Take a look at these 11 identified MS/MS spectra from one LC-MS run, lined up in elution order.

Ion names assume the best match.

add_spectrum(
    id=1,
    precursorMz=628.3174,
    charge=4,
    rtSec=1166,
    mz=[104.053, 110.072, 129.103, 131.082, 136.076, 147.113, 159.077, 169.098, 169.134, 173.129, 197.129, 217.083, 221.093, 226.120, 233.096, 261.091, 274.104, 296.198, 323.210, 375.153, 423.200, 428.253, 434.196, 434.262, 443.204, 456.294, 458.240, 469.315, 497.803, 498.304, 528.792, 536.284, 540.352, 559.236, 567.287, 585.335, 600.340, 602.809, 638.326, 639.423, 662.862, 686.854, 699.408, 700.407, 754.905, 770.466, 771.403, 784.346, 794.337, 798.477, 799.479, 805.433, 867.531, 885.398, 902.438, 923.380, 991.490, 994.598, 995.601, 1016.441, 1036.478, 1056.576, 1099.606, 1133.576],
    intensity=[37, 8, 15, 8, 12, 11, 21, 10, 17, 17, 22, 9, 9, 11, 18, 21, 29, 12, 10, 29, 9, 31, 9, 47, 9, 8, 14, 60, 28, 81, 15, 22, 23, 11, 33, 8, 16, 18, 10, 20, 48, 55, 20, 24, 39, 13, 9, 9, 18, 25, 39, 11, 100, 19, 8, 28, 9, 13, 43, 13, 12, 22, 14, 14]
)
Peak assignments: 456.294 is y4, 585.335 is y5 +E, 771.403 is y7 +AD, 1133.576 is y11, 567.287 is y11 2+, 602.809 is y12 2+ +A, 638.326 is y13 2+ +A, 686.854 is y14 2+ +P, 458.240 is y14 3+, 423.200 is b4, 536.284 is b5 +I, 991.490 is b10, 902.438 is b9-H2O, 159.077 is a2, 226.120 is internal PAG, 104.053 is imm(M), 110.072 is imm(H)
Proposed sequence: ADVHIPEASAM[Oxidation]PAAPAGHADEPAIR
Est. probability: 90%
Probable second peptide in the scan: TGDTPSPQTMPMVAPPKK (3+), giving 147.113 is y1, 274.104 is b3, 375.153 is b4, 469.315 is y4, 540.352 is y5, 559.236 is b6, 639.423 is y6, 770.466 is y7, 784.346 is b8, 885.398 is b9, 1016.441 is b10, 1099.606 is y10

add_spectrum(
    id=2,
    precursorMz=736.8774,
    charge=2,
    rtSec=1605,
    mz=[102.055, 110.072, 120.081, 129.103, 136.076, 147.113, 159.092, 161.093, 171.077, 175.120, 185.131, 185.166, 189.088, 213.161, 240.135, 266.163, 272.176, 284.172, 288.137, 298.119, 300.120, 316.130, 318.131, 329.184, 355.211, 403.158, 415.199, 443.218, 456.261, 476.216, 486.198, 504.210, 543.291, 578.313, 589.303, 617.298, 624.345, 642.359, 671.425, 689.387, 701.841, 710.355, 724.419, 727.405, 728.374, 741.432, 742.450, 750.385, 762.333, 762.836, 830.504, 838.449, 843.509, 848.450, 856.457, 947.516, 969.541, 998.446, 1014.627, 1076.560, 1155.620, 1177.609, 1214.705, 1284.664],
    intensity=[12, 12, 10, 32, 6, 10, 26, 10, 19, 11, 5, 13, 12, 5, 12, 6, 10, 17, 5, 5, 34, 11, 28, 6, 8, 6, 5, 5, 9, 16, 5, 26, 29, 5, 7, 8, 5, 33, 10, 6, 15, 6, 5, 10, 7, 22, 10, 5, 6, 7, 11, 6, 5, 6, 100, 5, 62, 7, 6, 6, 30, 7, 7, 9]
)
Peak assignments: 147.113 is y1 +K, 284.172 is y2 +H, 355.211 is y3 +A, 456.261 is y4 +T, 543.291 is y5 +S, 642.359 is y6 +V, 741.432 is y7 +V, 856.457 is y8 +D, 969.541 is y9 +I, 1155.620 is y10 +W, 578.313 is y10 2+, 1284.664 is y11 +E, 189.088 is b2 +TS, 318.131 is b3 +E, 504.210 is b4 +W, 617.298 is b5 +I, 129.103 is y1-H2O, 266.163 is y2-H2O, 624.345 is y6-H2O, 838.449 is y8-H2O, 171.077 is b2-H2O, 300.120 is b3-H2O, 486.198 is b4-H2O, 161.093 is a2, 476.216 is a4, 589.303 is a5, 288.137 is internal EW-CO, 298.119 is internal EW-H2O, 316.130 is internal EW, 415.199 is internal WID, 102.055 is imm(E), 110.072 is imm(H), 159.092 is imm(W)
Proposed sequence: TSEWIDVVSTAHK
Est. probability: 99%
Probable second peptide in the scan: EKAEAIAATVVELK (2+), giving 329.184 is b3, 830.504 is y8, 1014.627 is y10, 1214.705 is y12

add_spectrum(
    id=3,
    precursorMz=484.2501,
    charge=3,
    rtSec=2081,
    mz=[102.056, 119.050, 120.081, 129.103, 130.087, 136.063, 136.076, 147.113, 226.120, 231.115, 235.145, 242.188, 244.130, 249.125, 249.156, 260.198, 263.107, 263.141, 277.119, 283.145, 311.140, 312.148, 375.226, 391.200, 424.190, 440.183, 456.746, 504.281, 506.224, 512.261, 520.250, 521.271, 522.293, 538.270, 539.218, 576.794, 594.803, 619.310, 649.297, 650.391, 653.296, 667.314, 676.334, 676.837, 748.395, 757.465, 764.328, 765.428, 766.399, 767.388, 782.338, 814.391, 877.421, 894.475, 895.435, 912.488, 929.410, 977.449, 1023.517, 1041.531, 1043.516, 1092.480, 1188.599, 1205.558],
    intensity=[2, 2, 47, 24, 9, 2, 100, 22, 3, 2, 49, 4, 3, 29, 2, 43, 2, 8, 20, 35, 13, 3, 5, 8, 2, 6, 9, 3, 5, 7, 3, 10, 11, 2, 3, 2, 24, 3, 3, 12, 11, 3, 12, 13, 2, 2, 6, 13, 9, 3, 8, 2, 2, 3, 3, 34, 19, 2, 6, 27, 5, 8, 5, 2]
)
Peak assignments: 147.113 is y1 +K, 260.198 is y2 +L, 375.226 is y3 +D, 522.293 is y4 +F, 650.391 is y5 +K, 912.488 is y7 +FD, 456.746 is y7 2+, 1041.531 is y8 +E, 521.271 is y8 2+, 1188.599 is y9 +F, 594.803 is y9 2+, 676.334 is y10 2+ +Y, 263.141 is b2 +VY, 129.103 is y1-H2O, 130.087 is y1-NH3, 242.188 is y2-H2O, 504.281 is y4-H2O, 748.395 is y6-NH3, 894.475 is y7-H2O, 1023.517 is y8-H2O, 512.261 is y8-H2O 2+, 235.145 is a2, 244.130 is internal DK, 249.125 is internal FE-CO, 263.107 is internal FD, 277.119 is internal FE, 283.145 is internal YF-CO, 311.140 is internal YF, 391.200 is internal FDK, 424.190 is internal FEF, 440.183 is internal YFE, 506.224 is internal DKFD, 538.270 is internal FDKF, 539.218 is internal FEFD, 102.056 is imm(E), 120.081 is imm(F), 136.076 is imm(Y), 676.837 is y10 2+ isotope
Proposed sequence: VYFEFDKFDLK
Est. probability: 99%

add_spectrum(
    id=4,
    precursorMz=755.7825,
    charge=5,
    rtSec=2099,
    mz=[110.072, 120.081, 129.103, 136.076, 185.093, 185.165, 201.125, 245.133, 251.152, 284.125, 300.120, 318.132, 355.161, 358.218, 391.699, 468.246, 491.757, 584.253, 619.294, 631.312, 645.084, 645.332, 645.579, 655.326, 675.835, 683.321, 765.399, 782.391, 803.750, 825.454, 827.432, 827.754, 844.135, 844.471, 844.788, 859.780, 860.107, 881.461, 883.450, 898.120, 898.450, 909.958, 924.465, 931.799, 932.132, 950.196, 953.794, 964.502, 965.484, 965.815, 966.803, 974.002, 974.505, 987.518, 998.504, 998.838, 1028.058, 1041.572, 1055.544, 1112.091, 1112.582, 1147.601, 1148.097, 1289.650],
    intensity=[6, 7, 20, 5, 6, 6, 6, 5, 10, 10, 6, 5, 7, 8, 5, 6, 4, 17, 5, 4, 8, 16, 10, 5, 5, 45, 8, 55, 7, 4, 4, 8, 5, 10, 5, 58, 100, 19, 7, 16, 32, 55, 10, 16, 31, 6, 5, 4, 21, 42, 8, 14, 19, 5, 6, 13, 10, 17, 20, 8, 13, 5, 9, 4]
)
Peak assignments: 619.294 is y11 2+, 675.835 is y12 2+ +L, 909.958 is y17 2+, 974.002 is y18 2+ +K, 1055.544 is y19 2+ +Y, 1112.091 is y20 2+ +L, 1147.601 is y21 2+ +A, 765.399 is y21 3+, 803.750 is y22 3+ +D, 827.432 is y23 3+ +A, 859.780 is y24 3+ +P, 898.120 is y25 3+ +D, 931.799 is y26 3+ +T, 965.484 is y27 3+ +T, 998.504 is y28 3+ +V, 584.253 is b5, 683.321 is b6 +V, 782.391 is b7 +V, 391.699 is b7 2+, 881.461 is b8 +V, 491.757 is b9 2+ +T, 964.502 is b9-H2O, 655.326 is a6, 185.093 is internal PS, 201.125 is internal VT, 245.133 is internal LM, 284.125 is internal DPA, 300.120 is internal TTD-H2O, 318.132 is internal TTD, 355.161 is internal PADA, 468.246 is internal PADAL, 631.312 is internal PADALY, 110.072 is imm(H), 136.076 is imm(Y), 860.107 is y24 3+ isotope, 898.450 is y25 3+ isotope, 932.132 is y26 3+ isotope, 965.815 is y27 3+ isotope, 974.505 is y18 2+ isotope, 998.838 is y28 3+ isotope, 1148.097 is y21 2+ isotope
Proposed sequence: VSHMEVVVTTDPADALYKPSANVLMESVGQSMGRR
Est. probability: 90%

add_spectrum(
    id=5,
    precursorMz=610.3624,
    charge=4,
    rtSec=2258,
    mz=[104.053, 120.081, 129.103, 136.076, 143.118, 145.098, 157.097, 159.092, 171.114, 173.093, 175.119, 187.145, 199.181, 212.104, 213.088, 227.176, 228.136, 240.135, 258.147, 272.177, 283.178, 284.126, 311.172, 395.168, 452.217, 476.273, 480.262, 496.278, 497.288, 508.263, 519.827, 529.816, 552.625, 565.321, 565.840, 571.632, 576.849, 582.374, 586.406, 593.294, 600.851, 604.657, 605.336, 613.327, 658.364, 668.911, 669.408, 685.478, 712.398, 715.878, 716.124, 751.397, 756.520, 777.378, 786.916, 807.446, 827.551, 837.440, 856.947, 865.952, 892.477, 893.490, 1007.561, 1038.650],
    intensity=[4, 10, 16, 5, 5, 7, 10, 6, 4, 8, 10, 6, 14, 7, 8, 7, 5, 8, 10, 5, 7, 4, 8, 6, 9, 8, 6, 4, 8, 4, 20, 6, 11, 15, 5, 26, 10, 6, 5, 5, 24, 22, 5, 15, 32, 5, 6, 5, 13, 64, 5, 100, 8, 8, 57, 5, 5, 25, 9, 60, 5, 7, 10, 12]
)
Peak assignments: 175.119 is y1 +R, 586.406 is y5, 685.478 is y6 +V, 756.520 is y7 +A, 827.551 is y8 +A, 1038.650 is y10 +PN, 519.827 is y10 2+, 576.849 is y11 2+ +N, 668.911 is y13 2+ +AL, 227.176 is b2 +LL, 199.181 is a2, 669.408 is y13 2+ isotope
Proposed sequence: LLPAPADLPDVALNPNAAVVLAKR
Est. probability: 90%

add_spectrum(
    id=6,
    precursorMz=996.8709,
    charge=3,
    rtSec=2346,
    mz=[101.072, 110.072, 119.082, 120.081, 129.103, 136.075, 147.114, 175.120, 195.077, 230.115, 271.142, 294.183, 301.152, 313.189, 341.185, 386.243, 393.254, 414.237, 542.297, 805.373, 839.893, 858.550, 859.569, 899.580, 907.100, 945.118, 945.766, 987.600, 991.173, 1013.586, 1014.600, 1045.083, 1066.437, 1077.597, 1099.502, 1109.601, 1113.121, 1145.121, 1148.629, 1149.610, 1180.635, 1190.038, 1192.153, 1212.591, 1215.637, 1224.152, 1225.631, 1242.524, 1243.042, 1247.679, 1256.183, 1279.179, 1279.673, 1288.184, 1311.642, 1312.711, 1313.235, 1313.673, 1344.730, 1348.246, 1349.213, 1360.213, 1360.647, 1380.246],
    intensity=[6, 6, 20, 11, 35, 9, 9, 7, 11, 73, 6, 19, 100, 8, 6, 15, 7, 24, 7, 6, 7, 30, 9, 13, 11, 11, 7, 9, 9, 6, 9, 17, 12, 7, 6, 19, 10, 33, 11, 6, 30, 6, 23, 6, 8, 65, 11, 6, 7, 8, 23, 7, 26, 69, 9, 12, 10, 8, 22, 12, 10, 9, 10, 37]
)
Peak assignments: 175.120 is y1 +R, 899.580 is y8, 1014.600 is y9 +D, 1045.083 is y18 2+, 1109.601 is y19 2+ +E, 1145.121 is y20 2+ +A, 1180.635 is y21 2+ +A, 1224.152 is y22 2+ +S, 1288.184 is y23 2+ +Q, 1344.730 is y24 2+ +I, 1380.246 is y25 2+ +A, 230.115 is b2 +TQ, 301.152 is b3 +A, 414.237 is b4 +I, 542.297 is b5 +Q, 1077.597 is y19-CH4SO 2+, 1113.121 is y20-CH4SO 2+, 1148.629 is y21-CH4SO 2+, 1192.153 is y22-CH4SO 2+, 1215.637 is y22-NH3 2+, 1256.183 is y23-CH4SO 2+, 1279.179 is y23-H2O 2+, 1279.673 is y23-NH3 2+, 1348.246 is y25-CH4SO 2+, 386.243 is a4, 313.189 is internal QAI, 101.072 is imm(Q)
Proposed sequence: TQAIQSAAESTEM[Oxidation]LLRIDDVIAAEKLR
Est. probability: 90%

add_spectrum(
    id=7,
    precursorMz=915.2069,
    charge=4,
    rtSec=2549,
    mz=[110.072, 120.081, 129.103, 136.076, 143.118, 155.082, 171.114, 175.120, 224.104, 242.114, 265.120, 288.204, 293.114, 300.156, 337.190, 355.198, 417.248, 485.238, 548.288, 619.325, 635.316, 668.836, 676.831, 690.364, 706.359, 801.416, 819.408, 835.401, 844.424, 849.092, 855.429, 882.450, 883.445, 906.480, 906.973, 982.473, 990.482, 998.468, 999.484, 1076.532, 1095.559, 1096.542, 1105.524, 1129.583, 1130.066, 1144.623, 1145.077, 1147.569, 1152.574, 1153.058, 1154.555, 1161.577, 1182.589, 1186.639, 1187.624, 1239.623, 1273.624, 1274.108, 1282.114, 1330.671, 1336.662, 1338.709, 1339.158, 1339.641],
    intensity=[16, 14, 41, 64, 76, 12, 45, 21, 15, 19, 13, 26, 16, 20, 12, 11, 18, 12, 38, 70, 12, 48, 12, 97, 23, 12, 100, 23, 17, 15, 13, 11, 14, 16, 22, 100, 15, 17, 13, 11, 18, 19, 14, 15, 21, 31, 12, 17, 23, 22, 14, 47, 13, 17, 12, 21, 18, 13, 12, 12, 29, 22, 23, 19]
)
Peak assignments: 175.120 is y1 +R, 288.204 is y2 +L, 417.248 is y3 +E, 548.288 is y4 +M, 619.325 is y5 +A, 690.364 is y6 +A, 819.408 is y7 +E, 982.473 is y8 +Y, 1095.559 is y9 +L, 1182.589 is y10 +S, 1239.623 is y11 +G, 1336.662 is y12 +P, 668.836 is y12 2+, 1096.542 is y30 3+, 171.114 is b2 +AV, 300.156 is b3 +E, 485.238 is b5 +AN, 882.450 is b8 +IFH, 1161.577 is b22 2+, 1282.114 is b25 2+ +PGS, 1152.574 is b22-H2O 2+, 1153.058 is b22-NH3 2+, 143.118 is a2, 155.082 is internal PG, 224.104 is internal PGS-H2O, 242.114 is internal PGS, 265.120 is internal YE-CO, 293.114 is internal YE, 355.198 is internal GSLP, 110.072 is imm(H), 120.081 is imm(F), 136.076 is imm(Y)
Proposed sequence: AVEANIFHM[Oxidation]GEEDLGKHGIGSLPGSLYEAAMELR
Est. probability: 99%

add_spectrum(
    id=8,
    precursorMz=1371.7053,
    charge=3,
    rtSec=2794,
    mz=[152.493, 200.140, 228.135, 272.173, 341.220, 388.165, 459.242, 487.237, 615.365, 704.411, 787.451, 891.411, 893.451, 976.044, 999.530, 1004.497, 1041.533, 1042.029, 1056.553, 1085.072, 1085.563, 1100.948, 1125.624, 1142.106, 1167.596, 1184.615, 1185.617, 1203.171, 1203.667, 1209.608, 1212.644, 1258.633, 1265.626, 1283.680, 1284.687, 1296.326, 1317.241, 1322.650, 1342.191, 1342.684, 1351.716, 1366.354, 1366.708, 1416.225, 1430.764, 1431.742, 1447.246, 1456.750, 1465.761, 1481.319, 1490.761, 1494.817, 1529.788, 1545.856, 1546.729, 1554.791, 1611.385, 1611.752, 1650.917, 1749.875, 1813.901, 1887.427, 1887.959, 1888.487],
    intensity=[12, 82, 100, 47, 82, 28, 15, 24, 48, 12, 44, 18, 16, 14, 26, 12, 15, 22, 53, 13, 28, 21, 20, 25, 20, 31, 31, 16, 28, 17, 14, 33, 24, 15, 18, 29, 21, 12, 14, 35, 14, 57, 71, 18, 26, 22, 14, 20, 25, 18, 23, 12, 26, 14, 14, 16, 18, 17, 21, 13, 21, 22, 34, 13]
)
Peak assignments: 272.173 is y2 +PR, 615.365 is y5 +PFV, 787.451 is y7 +TA, 999.530 is y9 +PD, 1056.553 is y10 +G, 1184.615 is y11 +Q, 1283.680 is y12 +V, 1041.533 is y19 2+, 228.135 is b2 +NL, 341.220 is b3 +I, 893.451 is b8, 1342.191 is b23 2+, 1749.875 is b31 2+, 1167.596 is y11-NH3, 1813.901 is y17-H2O, 1456.750 is b25-NH3 2+, 200.140 is a2, 1042.029 is y19 2+ isotope, 1185.617 is y11 isotope, 1284.687 is y12 isotope, 1342.684 is b23 2+ isotope
Proposed sequence: NLIFGANYLQSHILHFYHLSAQDFVQGPDTAPFVPR
Est. probability: 90%

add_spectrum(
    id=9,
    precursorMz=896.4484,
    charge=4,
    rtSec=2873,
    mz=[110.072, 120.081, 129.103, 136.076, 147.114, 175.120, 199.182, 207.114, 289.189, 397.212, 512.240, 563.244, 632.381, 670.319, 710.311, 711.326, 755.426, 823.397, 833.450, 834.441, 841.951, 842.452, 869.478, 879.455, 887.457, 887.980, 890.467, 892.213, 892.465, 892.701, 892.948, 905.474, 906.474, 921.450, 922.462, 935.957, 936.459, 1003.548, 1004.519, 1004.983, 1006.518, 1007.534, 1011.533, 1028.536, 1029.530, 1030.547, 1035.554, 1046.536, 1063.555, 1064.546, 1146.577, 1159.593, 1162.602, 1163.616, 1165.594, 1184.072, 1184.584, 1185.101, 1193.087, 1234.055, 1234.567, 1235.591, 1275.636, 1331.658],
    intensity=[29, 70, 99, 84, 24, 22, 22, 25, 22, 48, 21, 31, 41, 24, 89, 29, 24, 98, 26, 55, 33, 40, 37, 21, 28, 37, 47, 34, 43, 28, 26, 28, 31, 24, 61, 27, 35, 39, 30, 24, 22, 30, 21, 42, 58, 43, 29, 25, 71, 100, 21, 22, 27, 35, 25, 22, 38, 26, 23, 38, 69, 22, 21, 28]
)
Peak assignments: 175.120 is y1 +R, 563.244 is y5, 710.311 is y6 +F, 823.397 is y7 +L, 922.462 is y8 +V, 1035.554 is y9 +L, 841.951 is b15 2+, 890.467 is b16 2+ +P, 1193.087 is b21 2+, 1007.534 is b9-NH3, 833.450 is b15-NH3 2+, 1011.533 is b18-H2O 2+, 1184.072 is b21-H2O 2+, 1184.584 is b21-NH3 2+, 110.072 is imm(H), 120.081 is imm(F), 136.076 is imm(Y), 842.452 is b15 2+ isotope
Proposed sequence: KEYKHPAGLMDVLSIPEMDETYLVLFDESGR
Est. probability: 90%

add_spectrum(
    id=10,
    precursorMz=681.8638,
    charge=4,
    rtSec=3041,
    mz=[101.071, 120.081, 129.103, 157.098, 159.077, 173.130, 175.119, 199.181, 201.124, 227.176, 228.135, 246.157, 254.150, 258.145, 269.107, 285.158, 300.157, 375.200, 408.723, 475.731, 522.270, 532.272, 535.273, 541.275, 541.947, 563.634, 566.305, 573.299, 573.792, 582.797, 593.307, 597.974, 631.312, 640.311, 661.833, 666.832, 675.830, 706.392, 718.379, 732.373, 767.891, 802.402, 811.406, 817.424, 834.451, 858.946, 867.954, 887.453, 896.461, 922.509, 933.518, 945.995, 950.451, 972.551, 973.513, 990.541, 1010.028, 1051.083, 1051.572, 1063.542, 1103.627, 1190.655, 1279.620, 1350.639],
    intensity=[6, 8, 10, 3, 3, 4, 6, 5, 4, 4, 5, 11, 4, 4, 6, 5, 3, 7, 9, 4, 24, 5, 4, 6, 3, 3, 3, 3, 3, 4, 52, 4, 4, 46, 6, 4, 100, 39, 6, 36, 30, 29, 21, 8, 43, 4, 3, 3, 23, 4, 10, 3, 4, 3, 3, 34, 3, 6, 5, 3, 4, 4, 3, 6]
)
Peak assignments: 175.119 is y1 +R, 246.157 is y2 +A, 375.200 is y3 +E, 522.270 is y4 +F, 593.307 is y5 +A, 706.392 is y6 +I, 834.451 is y7 +Q, 933.518 is y8 +V, 990.541 is y9 +G, 1103.627 is y10 +L, 1190.655 is y11 +S, 269.107 is b2 +MH, 950.451 is b8, 475.731 is b8 2+, 1063.542 is b9 +L, 532.272 is b9 2+, 582.797 is b10 2+ +T, 1279.620 is b11 +D, 640.311 is b11 2+, 675.830 is b12 2+ +A, 732.373 is b13 2+ +L, 767.891 is b14 2+ +A, 811.406 is b15 2+ +S, 541.275 is b15 3+, 867.954 is b16 2+ +L, 896.461 is b17 2+ +G, 597.974 is b17 3+, 945.995 is b18 2+ +V, 1010.028 is b19 2+ +Q, 817.424 is y7-NH3, 408.723 is y7-H2O 2+, 973.513 is y9-NH3, 573.792 is b10-H2O 2+, 631.312 is b11-H2O 2+, 666.832 is b12-H2O 2+, 802.402 is b15-H2O 2+, 858.946 is b16-H2O 2+, 887.453 is b17-H2O 2+, 129.103 is internal GV-CO, 157.098 is internal GV, 159.077 is internal AS, 173.130 is internal SL-CO, 201.124 is internal SL, 228.135 is internal VQ, 258.145 is internal SLG, 285.158 is internal GVQ, 300.157 is internal IGE, 101.071 is imm(Q), 120.081 is imm(F)
Proposed sequence: MHERPIGELTDALASLGVQIAFEAR
Est. probability: 99%

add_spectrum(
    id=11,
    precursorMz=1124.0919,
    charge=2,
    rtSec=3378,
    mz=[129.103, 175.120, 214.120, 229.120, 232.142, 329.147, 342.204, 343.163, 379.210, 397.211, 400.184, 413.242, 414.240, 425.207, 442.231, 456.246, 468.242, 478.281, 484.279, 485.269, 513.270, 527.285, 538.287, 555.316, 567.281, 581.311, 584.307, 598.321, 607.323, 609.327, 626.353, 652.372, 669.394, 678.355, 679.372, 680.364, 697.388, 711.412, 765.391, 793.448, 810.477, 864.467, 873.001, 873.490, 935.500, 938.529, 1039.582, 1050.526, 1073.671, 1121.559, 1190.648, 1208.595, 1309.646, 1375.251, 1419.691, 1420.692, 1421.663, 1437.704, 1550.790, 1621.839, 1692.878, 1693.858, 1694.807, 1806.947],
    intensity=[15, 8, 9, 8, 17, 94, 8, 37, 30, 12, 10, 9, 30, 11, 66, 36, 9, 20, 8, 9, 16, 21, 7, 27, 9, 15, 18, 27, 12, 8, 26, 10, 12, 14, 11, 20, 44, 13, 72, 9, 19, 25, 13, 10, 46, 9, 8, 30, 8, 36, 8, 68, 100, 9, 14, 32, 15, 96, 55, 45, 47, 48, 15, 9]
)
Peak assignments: 175.120 is y1 +R, 232.142 is y2 +G, 379.210 is y3 +F, 478.281 is y4 +V, 607.323 is y5 +E, 678.355 is y6 +A, 765.391 is y7 +S, 864.467 is y8 +V, 935.500 is y9 +A, 1050.526 is y10 +D, 1121.559 is y11 +A, 1208.595 is y12 +S, 1309.646 is y13 +T, 1437.704 is y14 +Q, 1550.790 is y15 +L, 1621.839 is y16 +A, 1692.878 is y17 +A, 214.120 is b2 +VN, 329.147 is b3 +D, 442.231 is b4 +L, 555.316 is b5 +I, 626.353 is b6 +A, 697.388 is b7 +A, 810.477 is b8 +L, 938.529 is b9 +Q, 1039.582 is b10 +T, 1419.691 is y14-H2O, 425.207 is b4-NH3, 538.287 is b5-NH3, 609.327 is b6-NH3, 680.364 is b7-NH3, 793.448 is b8-NH3, 414.240 is a4, 669.394 is a7, 229.120 is internal DL, 342.204 is internal DLI, 343.163 is internal NDL, 413.242 is internal DLIA, 456.246 is internal NDLI
Proposed sequence: VNDLIAALQTSADAVSAEVFGR
Est. probability: 98%

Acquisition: Organisms in this study: Nitratidesulfovibrio vulgaris str. Hildenborough and Methanococcus maripaludis S2. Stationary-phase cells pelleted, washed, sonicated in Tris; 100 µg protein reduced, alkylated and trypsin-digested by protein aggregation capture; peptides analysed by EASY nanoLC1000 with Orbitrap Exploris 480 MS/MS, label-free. Recorded for this sample: material: whole cells; medium: CCMA medium, anaerobic, 37 °C; time: stationary phase. enzyme=trypsin. Instrument and fragmentation method: Orbitrap Exploris 480, HCD.